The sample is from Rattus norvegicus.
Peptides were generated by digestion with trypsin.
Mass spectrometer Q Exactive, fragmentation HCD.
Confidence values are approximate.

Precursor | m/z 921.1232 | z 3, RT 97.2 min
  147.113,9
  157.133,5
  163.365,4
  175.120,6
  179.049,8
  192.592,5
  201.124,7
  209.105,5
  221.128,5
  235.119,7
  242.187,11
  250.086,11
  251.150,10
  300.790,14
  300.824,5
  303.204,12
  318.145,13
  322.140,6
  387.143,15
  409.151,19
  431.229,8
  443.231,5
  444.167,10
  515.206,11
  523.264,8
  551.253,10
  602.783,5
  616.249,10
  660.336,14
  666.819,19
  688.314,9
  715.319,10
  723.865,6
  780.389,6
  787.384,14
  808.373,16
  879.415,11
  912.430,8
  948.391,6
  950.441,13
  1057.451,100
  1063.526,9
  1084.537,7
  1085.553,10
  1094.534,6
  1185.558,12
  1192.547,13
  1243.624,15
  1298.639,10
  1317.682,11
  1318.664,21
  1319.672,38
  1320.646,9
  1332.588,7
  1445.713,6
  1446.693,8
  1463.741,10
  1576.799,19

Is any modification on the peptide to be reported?
Yes, it bears carbamidomethylation on C25.

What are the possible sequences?
ALNDHHVYLEGTLLKPNMVTAGHAC(cam)
Conf.: very strong, 99%
Not ruled out: none

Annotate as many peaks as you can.
y10+ at 1057.451, b14+ at 1576.799, b12-H2O++ at 666.819, y3+ at 387.143, b7+ at 787.384, b8+ at 950.441, y11+ at 1185.558, int LK at 242.187, y2+ at 250.086, y5+ at 515.206, y4+ at 444.167, y6+ at 616.249, b5+ at 551.253, y7+ at 715.319, y12+ at 1298.639, b13+ at 1463.741, b9+ at 1063.526, b6+ at 688.314, y1+ at 179.049, b13-NH3+ at 1446.693, b9-H2O++ at 523.264, int VT at 201.124, b14-NH3++ at 780.389, b13-NH3++ at 723.865, b13-H2O+ at 1445.713, a2+ at 157.133, int HA at 209.105

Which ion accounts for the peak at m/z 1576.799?
The annotation at m/z 1576.799 is b14+, which stands for the first 14 residues (ALNDHHVYLEGTLL), charge 1+.